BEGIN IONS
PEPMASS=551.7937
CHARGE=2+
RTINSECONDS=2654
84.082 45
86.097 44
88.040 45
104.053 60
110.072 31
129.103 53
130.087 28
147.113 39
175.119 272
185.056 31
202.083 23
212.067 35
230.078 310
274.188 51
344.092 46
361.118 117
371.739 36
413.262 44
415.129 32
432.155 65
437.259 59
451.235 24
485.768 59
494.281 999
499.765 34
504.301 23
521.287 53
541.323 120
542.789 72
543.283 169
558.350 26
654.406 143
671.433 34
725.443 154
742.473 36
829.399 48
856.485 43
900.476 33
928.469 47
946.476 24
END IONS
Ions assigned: 86.097 L/I immonium, 88.040 a1, 104.053 M immonium, 175.119 y1, 202.083 a2, 212.067 b2-H2O, 230.078 b2, 274.188 y2, 344.092 b3-NH3, 361.118 b3, 371.739 y6 2+, 413.262 y3-NH3, 415.129 b4-NH3, 432.155 b4, 437.259 y7 2+, 485.768 y8-NH3 2+, 494.281 y8 2+, 541.323 y4-NH3, 542.789 precursor-H2O 2+, 543.283 precursor-NH3 2+, 558.350 y4, 654.406 y5-NH3, 671.433 y5, 725.443 y6-NH3, 742.473 y6, 829.399 b7, 856.485 y7-NH3, 900.476 a8, 928.469 b8
Sequence: DNMALQRVR, very high
Mods: none | Elemental formula: C44H79N17O14S | Theoretical neutral mass: 1101.5713 Da | Bond coverage: 7 of 8 | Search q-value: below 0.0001 | Protein: Stress-70 protein, mitochondrial (Hspa9, P38647) | Protein positions: 301-309 | Measured neutral mass: 1101.573 Da | Order taken from the database: Q6-R7

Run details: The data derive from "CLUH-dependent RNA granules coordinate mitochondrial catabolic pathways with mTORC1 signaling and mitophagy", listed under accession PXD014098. In terms of species, the sample is from Mus musculus. Conditions of this sample: material: primary hepatocytes; genotype: liver-specific Cluh knockout. Protease: trypsin. Fragmentation: HCD; instrument: Q Exactive.